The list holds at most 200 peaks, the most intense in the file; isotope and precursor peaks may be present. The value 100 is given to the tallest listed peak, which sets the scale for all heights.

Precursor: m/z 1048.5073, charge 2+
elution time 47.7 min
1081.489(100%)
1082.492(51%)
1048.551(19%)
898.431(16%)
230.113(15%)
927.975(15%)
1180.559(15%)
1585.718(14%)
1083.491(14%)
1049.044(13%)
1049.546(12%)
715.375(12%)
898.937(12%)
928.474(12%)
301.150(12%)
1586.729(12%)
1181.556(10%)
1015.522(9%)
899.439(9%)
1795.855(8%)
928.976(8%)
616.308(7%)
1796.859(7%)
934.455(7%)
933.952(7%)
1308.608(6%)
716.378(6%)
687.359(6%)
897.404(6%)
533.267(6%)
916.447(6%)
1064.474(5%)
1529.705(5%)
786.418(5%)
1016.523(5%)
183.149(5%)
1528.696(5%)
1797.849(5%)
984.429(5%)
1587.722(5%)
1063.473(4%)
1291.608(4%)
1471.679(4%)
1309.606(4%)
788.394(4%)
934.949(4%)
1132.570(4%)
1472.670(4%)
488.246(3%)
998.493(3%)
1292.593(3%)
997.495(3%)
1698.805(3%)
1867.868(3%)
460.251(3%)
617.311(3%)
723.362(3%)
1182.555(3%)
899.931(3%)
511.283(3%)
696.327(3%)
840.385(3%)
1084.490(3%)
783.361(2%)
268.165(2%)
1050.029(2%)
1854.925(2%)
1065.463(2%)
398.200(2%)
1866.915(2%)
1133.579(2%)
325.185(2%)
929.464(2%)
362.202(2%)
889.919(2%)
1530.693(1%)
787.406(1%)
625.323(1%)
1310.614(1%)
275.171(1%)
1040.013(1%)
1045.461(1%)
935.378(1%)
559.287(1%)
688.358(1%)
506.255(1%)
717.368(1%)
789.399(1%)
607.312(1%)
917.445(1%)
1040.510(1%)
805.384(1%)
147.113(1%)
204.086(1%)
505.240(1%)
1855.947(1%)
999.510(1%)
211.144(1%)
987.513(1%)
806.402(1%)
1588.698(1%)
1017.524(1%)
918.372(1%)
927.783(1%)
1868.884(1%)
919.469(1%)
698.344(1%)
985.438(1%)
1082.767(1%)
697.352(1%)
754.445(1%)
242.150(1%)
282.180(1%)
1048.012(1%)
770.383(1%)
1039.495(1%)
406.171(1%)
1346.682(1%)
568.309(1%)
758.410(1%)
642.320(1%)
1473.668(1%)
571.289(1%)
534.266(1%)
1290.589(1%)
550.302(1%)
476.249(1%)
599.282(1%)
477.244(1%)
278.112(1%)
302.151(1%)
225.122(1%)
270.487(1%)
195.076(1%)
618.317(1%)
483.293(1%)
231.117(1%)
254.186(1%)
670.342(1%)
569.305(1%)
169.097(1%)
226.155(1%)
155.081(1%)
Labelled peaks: y1 +K at 147.113, y3 +GA at 275.171, y4 +S at 362.202, y5 +N at 476.249, y6 +G at 533.267, y7 +Y at 696.327, y8 +S at 783.361, y9 +G at 840.385, y10 +G at 897.404, y11 +S at 984.429, y12 +P at 1081.489, y13 +V at 1180.559, y14 +Q at 1308.608, y15 +Y at 1471.679, y16 +G at 1528.696, y17 +G at 1585.718, y18 +I at 1698.805, y19 +P at 1795.855, y19++ at 898.431, y20 +A at 1866.915, y20++ at 933.952, b2 +TQ at 230.113, b3 +A at 301.150, b4 +P at 398.200, b5 +I at 511.283, b6 +G at 568.309, b7 +G at 625.323, b8 +Y at 788.394, b9 +Q at 916.447, b10 +V at 1015.522, y12-H2O at 1063.473, y12-NH3 at 1064.474, y14-H2O at 1290.589, y19-NH3++ at 889.919, b6-H2O at 550.302, b7-H2O at 607.312, b8-H2O at 770.383, b10-NH3 at 998.493, a5 at 483.293, parent-H2O++ at 1039.495, int. AP at 169.097, int. PI-CO at 183.149, int. PI at 211.144, int. PIG at 268.165, int. GGY at 278.112, int. API at 282.180, int. QVP at 325.185, int. GGYQ at 406.171, int. YQVP at 488.246, int. PIGGYQ at 616.308, b2 isotope at 231.117, b3 isotope at 302.151, y6 isotope at 534.266, int. PIGGYQ isotope at 617.311, int. PIGGYQ 2nd isotope at 618.317, b8 isotope at 789.399, y19++ isotope at 898.937, y19++ 2nd isotope at 899.439, b9 isotope at 917.445, y20++ isotope at 934.455, y20++ 2nd isotope at 934.949, y11 isotope at 985.438, b10 isotope at 1016.523, b10 2nd isotope at 1017.524, y12 isotope at 1082.492, y12 2nd isotope at 1083.491, y12 3rd isotope at 1084.490, y13 isotope at 1181.556, y13 2nd isotope at 1182.555, y14 isotope at 1309.606, y14 2nd isotope at 1310.614, y15 isotope at 1472.670, y15 2nd isotope at 1473.668, y16 isotope at 1529.705, y17 isotope at 1586.729, y17 2nd isotope at 1587.722, y19 isotope at 1796.859, y19 2nd isotope at 1797.849
Putative IDs:
- TQAPIGGYQVPSGGSYGNSGAK, 0.99
Theoretical neutral mass: 2094.9970 Da | Explained intensity: 72% | Order not fixed by the main ion series: T1-Q2, G20-A21

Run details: The sample was sourced from Nasonia vitripennis. Digestion: trypsin. These spectra were measured on Q Exactive HF.